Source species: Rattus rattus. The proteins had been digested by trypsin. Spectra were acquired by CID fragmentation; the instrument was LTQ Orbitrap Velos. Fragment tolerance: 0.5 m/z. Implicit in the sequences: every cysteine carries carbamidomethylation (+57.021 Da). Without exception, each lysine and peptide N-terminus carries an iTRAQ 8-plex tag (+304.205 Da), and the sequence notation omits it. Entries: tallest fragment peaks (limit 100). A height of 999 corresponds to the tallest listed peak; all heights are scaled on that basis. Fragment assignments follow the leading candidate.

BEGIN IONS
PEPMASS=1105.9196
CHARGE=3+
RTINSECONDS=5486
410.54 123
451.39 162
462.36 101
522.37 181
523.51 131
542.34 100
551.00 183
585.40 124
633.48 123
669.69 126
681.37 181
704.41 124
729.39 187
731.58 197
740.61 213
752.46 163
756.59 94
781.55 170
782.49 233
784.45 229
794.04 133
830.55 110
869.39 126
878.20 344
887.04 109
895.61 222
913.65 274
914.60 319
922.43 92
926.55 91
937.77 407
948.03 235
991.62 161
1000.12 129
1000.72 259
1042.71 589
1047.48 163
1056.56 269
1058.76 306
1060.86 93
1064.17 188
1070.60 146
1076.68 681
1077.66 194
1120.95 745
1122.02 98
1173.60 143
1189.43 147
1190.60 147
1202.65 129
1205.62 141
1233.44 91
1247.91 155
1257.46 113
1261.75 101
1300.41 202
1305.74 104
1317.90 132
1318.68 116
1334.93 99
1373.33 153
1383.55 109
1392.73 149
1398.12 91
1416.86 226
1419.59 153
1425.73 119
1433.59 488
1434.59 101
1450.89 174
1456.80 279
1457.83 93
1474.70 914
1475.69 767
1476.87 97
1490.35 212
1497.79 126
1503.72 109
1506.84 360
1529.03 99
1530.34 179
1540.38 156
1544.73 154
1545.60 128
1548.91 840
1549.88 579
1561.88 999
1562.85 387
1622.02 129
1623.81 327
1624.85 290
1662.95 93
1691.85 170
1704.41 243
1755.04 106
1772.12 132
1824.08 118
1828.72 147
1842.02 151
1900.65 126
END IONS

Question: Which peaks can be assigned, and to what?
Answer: 451.39 = y1, 522.37 = y2, 669.69 = y3, 784.45 = y4, 913.65 = y5, 1076.68 = y6, 1317.90 = y8, 1416.86 = y9, 1755.04 = y12, 878.20 = y12 2+, 1842.02 = y13, 937.77 = b5, 1474.70 = b9, 1561.88 = b10, 1772.12 = b12, 1000.12 = b14 2+, 1064.17 = b15 2+, 1120.95 = b16 2+, 1398.12 = b20 2+, 1433.59 = b21 2+, 895.61 = y5-H2O, 756.59 = b4-H2O, 1456.80 = b9-H2O, 1544.73 = y10 or b10-NH3, 1077.66 = y6 isotope, 1457.83 = b9-H2O isotope, 1475.69 = b9 isotope, 1562.85 = b10 isotope

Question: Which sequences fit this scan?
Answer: IIQDYYCTLSPLQVQLYEDFAK
Reliability: 99%